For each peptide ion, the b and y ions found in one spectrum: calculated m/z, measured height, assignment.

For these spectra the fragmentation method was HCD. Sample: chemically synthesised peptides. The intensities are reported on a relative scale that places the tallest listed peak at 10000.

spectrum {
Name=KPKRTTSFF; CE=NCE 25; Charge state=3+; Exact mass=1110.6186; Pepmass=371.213
Masse 166.086 Int. 5288 "y1"
Masse 226.155 Int. 115 "b2"
Masse 313.155 Int. 196 "y2"
Masse 356.727 Int. 62 "b6 2+"
Masse 400.243 Int. 1429 "b7 2+"
Masse 473.777 Int. 10000 "b8 2+"
Masse 492.269 Int. 201 "y8 2+"
Masse 712.446 Int. 34 "b6"
Masse 799.478 Int. 102 "b7"
}

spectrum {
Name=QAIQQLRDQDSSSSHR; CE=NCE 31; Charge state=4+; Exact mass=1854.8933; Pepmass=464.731
Masse 156.593 Int. 837 "y2 2+"
Masse 175.119 Int. 3740 "y1"
Masse 200.103 Int. 1862 "b2"
Masse 200.109 Int. 1862 "y3 2+"
Masse 243.625 Int. 2273 "y4 2+"
Masse 287.141 Int. 1774 "y5 2+"
Masse 312.178 Int. 2273 "y2"
Masse 313.187 Int. 1523 "b3"
Masse 330.657 Int. 1833 "y6 2+"
Masse 392.178 Int. 396 "y10 3+"
Masse 399.210 Int. 6060 "y3"
Masse 429.873 Int. 741 "y11 3+"
Masse 472.559 Int. 728 "y12 3+"
Masse 486.242 Int. 10000 "y4"
Masse 561.268 Int. 447 "b15 3+"
Masse 573.274 Int. 7344 "y5"
Masse 587.763 Int. 2155 "y10 2+"
Masse 598.805 Int. 409 "b10 2+"
Masse 644.305 Int. 3298 "y11 2+"
Masse 660.306 Int. 3806 "y6"
Masse 708.335 Int. 3896 "y12 2+"
Masse 772.364 Int. 2294 "y13 2+"
Masse 772.869 Int. 1742 "b14 2+"
Masse 775.333 Int. 821 "y7"
}

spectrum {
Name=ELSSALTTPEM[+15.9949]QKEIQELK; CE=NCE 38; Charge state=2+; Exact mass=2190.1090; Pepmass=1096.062
Masse 147.113 Int. 8955 "y1"
Masse 243.134 Int. 7432 "b2"
Masse 260.197 Int. 3511 "y2"
Masse 330.166 Int. 2139 "b3"
Masse 389.239 Int. 2058 "y3"
Masse 488.235 Int. 10000 "b5"
Masse 517.298 Int. 4009 "y4"
Masse 630.382 Int. 4546 "y5"
Masse 694.858 Int. 9673 "y11 2+"
Masse 887.520 Int. 6655 "y7"
Masse 1388.709 Int. 9463 "y11"
}

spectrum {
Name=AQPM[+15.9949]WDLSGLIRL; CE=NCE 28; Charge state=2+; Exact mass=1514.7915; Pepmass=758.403
Masse 132.102 Int. 184 "y1"
Masse 200.103 Int. 1477 "b2"
Masse 288.203 Int. 465 "y2"
Masse 401.287 Int. 149 "y3"
Masse 444.191 Int. 91 "b4"
Masse 514.371 Int. 145 "y4"
Masse 571.393 Int. 627 "y5"
Masse 610.329 Int. 315 "y10 2+"
Masse 658.425 Int. 952 "y6"
Masse 658.855 Int. 10000 "y11 2+"
Masse 771.509 Int. 978 "y7"
Masse 858.381 Int. 115 "b7"
Masse 886.536 Int. 729 "y8"
Masse 1072.615 Int. 1836 "y9"
Masse 1219.650 Int. 327 "y10"
Masse 1316.703 Int. 2181 "y11"
}

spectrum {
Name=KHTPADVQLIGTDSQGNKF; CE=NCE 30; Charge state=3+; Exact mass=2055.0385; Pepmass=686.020
Masse 166.086 Int. 3333 "y1"
Masse 266.161 Int. 692 "b2"
Masse 294.181 Int. 1335 "y2"
Masse 325.666 Int. 799 "b6 2+"
Masse 367.209 Int. 901 "b3"
Masse 375.201 Int. 1090 "b7 2+"
Masse 408.224 Int. 492 "y3"
Masse 439.230 Int. 4607 "b8 2+"
Masse 465.246 Int. 1055 "y4"
Masse 495.772 Int. 4385 "b9 2+"
Masse 533.762 Int. 368 "y10 2+"
Masse 552.314 Int. 1041 "b10 2+"
Masse 593.304 Int. 417 "y5"
Masse 650.326 Int. 1262 "b6"
Masse 680.336 Int. 1628 "y6"
Masse 732.378 Int. 432 "b14 2+"
Masse 749.394 Int. 1232 "b7"
Masse 795.363 Int. 892 "y7"
Masse 877.453 Int. 3594 "b8"
Masse 896.411 Int. 1315 "y8"
Masse 953.432 Int. 10000 "y9"
Masse 990.537 Int. 3301 "b9"
Masse 1066.516 Int. 3259 "y10"
Masse 1179.600 Int. 1102 "y11"
}

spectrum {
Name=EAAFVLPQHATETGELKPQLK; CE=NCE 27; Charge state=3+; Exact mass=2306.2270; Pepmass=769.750
Masse 147.113 Int. 190 "y1"
Masse 201.087 Int. 1072 "b2"
Masse 260.197 Int. 162 "y2"
Masse 272.124 Int. 1504 "b3"
Masse 363.747 Int. 81 "y6 2+"
Masse 419.193 Int. 981 "b4"
Masse 456.779 Int. 85 "y8 2+"
Masse 485.308 Int. 1548 "y4"
Masse 507.303 Int. 307 "y9 2+"
Masse 518.261 Int. 958 "b5"
Masse 613.403 Int. 160 "y5"
Masse 631.345 Int. 504 "b6"
Masse 790.426 Int. 249 "y14 2+"
Masse 838.952 Int. 10000 "y15 2+"
Masse 895.494 Int. 5493 "y16 2+"
Masse 912.551 Int. 365 "y8"
Masse 945.028 Int. 3235 "y17 2+"
Masse 1013.599 Int. 285 "y9"
Masse 1018.562 Int. 2164 "y18 2+"
Masse 1054.081 Int. 1251 "y19 2+"
Masse 1089.599 Int. 115 "y20 2+"
Masse 1142.642 Int. 181 "y10"
Masse 1243.689 Int. 396 "y11"
Masse 1314.726 Int. 193 "y12"
Masse 1676.897 Int. 95 "y15"
}

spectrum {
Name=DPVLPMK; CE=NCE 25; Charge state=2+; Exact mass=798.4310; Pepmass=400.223
Masse 147.113 Int. 1759 "y1"
Masse 213.087 Int. 2632 "b2"
Masse 278.153 Int. 703 "y2"
Masse 294.183 Int. 167 "y5 2+"
Masse 312.155 Int. 3291 "b3"
Masse 342.709 Int. 9331 "y6 2+"
Masse 375.206 Int. 10000 "y3"
Masse 425.239 Int. 1034 "b4"
Masse 488.290 Int. 6553 "y4"
Masse 522.292 Int. 310 "b5"
Masse 587.359 Int. 6611 "y5"
Masse 653.333 Int. 78 "b6"
Masse 684.411 Int. 677 "y6"
}

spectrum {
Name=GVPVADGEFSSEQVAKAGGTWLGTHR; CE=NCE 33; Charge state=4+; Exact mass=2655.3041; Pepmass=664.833
Masse 156.593 Int. 77 "y2 2+"
Masse 157.097 Int. 847 "b2"
Masse 175.119 Int. 1127 "y1"
Masse 207.116 Int. 261 "y3 2+"
Masse 235.627 Int. 472 "y4 2+"
Masse 254.150 Int. 543 "b3"
Masse 292.169 Int. 1248 "y5 2+"
Masse 312.178 Int. 464 "y2"
Masse 353.218 Int. 96 "b4"
Masse 385.209 Int. 605 "y6 2+"
Masse 413.226 Int. 870 "y3"
Masse 424.255 Int. 97 "b5"
Masse 435.733 Int. 157 "y7 2+"
Masse 464.243 Int. 155 "y8 2+"
Masse 470.247 Int. 10000 "y4"
Masse 492.754 Int. 185 "y9 2+"
Masse 494.604 Int. 88 "y14 3+"
Masse 528.273 Int. 433 "y10 2+"
Masse 537.618 Int. 104 "y15 3+"
Masse 539.282 Int. 84 "b6"
Masse 566.629 Int. 145 "y16 3+"
Masse 583.331 Int. 3679 "y5"
Masse 592.320 Int. 980 "y11 2+"
Masse 595.639 Int. 110 "y17 3+"
Masse 596.304 Int. 171 "b7"
Masse 627.839 Int. 1892 "y12 2+"
Masse 644.662 Int. 145 "y18 3+"
Masse 677.373 Int. 1488 "y13 2+"
Masse 706.684 Int. 176 "y20 3+"
Masse 725.346 Int. 73 "b8"
Masse 741.402 Int. 1300 "y14 2+"
Masse 768.705 Int. 352 "y22 3+"
Masse 769.410 Int. 1100 "y6"
Masse 805.924 Int. 699 "y15 2+"
Masse 834.079 Int. 1001 "y24 3+"
Masse 849.440 Int. 1444 "y16 2+"
Masse 870.458 Int. 165 "y7"
Masse 892.956 Int. 2064 "y17 2+"
Masse 927.480 Int. 338 "y8"
Masse 959.447 Int. 151 "b10"
Masse 966.490 Int. 1570 "y18 2+"
Masse 984.501 Int. 1162 "y9"
Masse 1031.011 Int. 173 "y19 2+"
Masse 1055.538 Int. 1216 "y10"
Masse 1059.522 Int. 776 "y20 2+"
Masse 1117.035 Int. 416 "y21 2+"
Masse 1152.554 Int. 869 "y22 2+"
Masse 1183.633 Int. 411 "y11"
Masse 1202.088 Int. 109 "y23 2+"
Masse 1254.670 Int. 397 "y12"
}

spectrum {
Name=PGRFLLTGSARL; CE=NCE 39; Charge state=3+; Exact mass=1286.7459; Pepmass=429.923
Masse 132.102 Int. 275 "y1"
Masse 155.081 Int. 415 "b2"
Masse 156.095 Int. 670 "b3 2+"
Masse 223.640 Int. 382 "y4 2+"
Masse 229.629 Int. 1247 "b4 2+"
Masse 252.150 Int. 79 "y5 2+"
Masse 286.171 Int. 2332 "b5 2+"
Masse 288.203 Int. 907 "y2"
Masse 302.674 Int. 41 "y6 2+"
Masse 311.183 Int. 7290 "b3"
Masse 342.713 Int. 140 "b6 2+"
Masse 359.240 Int. 2317 "y3"
Masse 458.251 Int. 4827 "b4"
Masse 503.294 Int. 10000 "y5"
Masse 567.343 Int. 52 "y10 2+"
Masse 571.335 Int. 6533 "b5"
Masse 595.854 Int. 541 "y11 2+"
Masse 604.341 Int. 7759 "y6"
Masse 684.419 Int. 1334 "b6"
Masse 717.425 Int. 994 "y7"
Masse 830.509 Int. 128 "y8"
Masse 977.578 Int. 104 "y9"
}

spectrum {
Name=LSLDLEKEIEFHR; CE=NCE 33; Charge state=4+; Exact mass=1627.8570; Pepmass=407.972
Masse 156.593 Int. 442 "y2 2+"
Masse 175.119 Int. 3894 "y1"
Masse 201.123 Int. 10000 "b2"
Masse 230.127 Int. 1215 "y3 2+"
Masse 312.178 Int. 2515 "y2"
Masse 400.884 Int. 141 "y9 3+"
Masse 415.711 Int. 99 "y6 2+"
Masse 429.234 Int. 347 "b4"
Masse 439.226 Int. 305 "y10 3+"
Masse 459.246 Int. 5293 "y3"
Masse 479.759 Int. 3438 "y7 2+"
Masse 544.280 Int. 1715 "y8 2+"
Masse 588.289 Int. 5728 "y4"
Masse 600.822 Int. 2155 "y9 2+"
Masse 658.336 Int. 7534 "y10 2+"
Masse 659.350 Int. 2236 "b11 2+"
Masse 701.373 Int. 6338 "y5"
Masse 714.878 Int. 372 "y11 2+"
Masse 830.416 Int. 8188 "y6"
Masse 928.499 Int. 292 "b8"
Masse 958.510 Int. 3586 "y7"
Masse 1087.553 Int. 1642 "y8"
}